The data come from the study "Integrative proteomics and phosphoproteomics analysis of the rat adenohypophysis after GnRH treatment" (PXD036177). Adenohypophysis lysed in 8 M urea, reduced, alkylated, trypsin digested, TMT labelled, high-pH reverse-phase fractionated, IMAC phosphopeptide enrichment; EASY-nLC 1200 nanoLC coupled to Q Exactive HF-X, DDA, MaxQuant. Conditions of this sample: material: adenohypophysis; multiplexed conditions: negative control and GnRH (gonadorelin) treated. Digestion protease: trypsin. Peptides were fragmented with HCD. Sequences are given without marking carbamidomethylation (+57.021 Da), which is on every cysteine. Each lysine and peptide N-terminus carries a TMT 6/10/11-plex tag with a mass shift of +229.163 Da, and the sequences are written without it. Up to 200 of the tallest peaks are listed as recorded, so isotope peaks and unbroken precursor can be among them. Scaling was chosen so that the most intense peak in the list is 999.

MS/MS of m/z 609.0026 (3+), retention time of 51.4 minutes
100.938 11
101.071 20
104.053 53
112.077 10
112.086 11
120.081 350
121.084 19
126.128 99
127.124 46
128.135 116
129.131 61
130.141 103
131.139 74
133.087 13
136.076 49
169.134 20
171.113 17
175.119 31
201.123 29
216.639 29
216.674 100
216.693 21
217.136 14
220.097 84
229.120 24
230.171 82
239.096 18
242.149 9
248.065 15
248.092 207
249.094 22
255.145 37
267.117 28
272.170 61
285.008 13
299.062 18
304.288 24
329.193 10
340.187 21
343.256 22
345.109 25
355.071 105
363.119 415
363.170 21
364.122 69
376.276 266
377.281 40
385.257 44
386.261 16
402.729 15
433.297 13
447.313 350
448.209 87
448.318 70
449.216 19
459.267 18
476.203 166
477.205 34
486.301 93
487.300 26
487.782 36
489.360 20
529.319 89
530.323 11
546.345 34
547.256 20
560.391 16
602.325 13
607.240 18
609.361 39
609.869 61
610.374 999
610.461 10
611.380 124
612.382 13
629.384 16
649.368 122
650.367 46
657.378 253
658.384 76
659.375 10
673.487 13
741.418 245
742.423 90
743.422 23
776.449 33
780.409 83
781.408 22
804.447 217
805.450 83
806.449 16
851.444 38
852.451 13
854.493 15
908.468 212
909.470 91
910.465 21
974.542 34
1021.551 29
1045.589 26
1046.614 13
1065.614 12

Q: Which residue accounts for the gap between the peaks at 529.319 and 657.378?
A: Here the gap is 128.059, a match for glutamine (Q) with its residue mass of 128.059.

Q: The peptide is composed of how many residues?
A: Its length is 14 residues.

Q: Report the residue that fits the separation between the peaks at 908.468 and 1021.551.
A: The observed gap, 113.083, agrees with the residue mass of leucine or isoleucine (L/I), 113.084.

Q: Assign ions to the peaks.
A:
175.12  y(1)+ +R
272.17  y(2)+ +P
385.26  y(3)+ +L
486.30  y(4)+ +T
649.37  y(5)+ +Y
780.41  y(6)+ +M
851.44  y(7)+ +A
908.47  y(8)+ +G
1021.55  y(9)+ +L
343.26  b(1)+ +I
529.32  b(3)+ +AD
657.38  b(4)+ +Q
804.45  b(5)+ +F
1045.59  b(8)+ +LGA
255.15  y(2)-NH3+
629.38  a(4)+
776.45  a(5)+
242.15  int(LGA)
101.07  immonium Q
104.05  immonium M
112.09  immonium R-NH3
120.08  immonium F
136.08  immonium Y
230.17  whole tag
126.13  reporter ion
127.12  reporter ion
128.14  reporter ion
129.13  reporter ion
130.14  reporter ion
131.14  reporter ion
121.08  immonium F M+1
386.26  y(3)+ M+1
487.30  y(4)+ M+1
530.32  b(3)+ M+1
650.37  y(5)+ M+1
658.38  b(4)+ M+1
781.41  y(6)+ M+1
805.45  b(5)+ M+1
806.45  b(5)+ M+2
852.45  y(7)+ M+1
909.47  y(8)+ M+1

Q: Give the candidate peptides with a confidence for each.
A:
1. IADQFLGAMYTLPR, 99%

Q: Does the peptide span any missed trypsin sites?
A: Missed cleavages: none.

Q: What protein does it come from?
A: Lysine-specific histone demethylase (Kdm1a, A0ABK0LI04), residues 825 to 838.